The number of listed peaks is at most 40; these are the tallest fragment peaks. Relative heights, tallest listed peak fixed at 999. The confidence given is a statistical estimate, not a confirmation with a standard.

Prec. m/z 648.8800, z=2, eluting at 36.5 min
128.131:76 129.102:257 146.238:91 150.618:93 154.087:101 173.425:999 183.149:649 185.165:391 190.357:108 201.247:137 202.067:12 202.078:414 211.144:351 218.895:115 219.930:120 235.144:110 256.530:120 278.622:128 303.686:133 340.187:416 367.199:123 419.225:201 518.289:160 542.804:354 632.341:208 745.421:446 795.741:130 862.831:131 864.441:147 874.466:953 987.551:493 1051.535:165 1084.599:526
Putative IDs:
1. IVPLEINVGSGAK: high, 99%
Molecular formula: C58H101N15O18 | Error: +0.4 ppm | Intensity explained: 61% | Cleavages seen: 7 of 12 | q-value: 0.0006
What each peak is: 419.225 y5, 518.289 y6, 632.341 y7, 745.421 y8, 874.466 y9, 987.551 y10, 1084.599 y11, 542.804 y11^2, 129.102 y1-H2O, 185.165 a2, 183.149 int. PL-CO, 211.144 int. PL, 340.187 int. PLE

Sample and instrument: Enzyme used for proteolysis: trypsin. These are HCD spectra acquired on Orbitrap Fusion.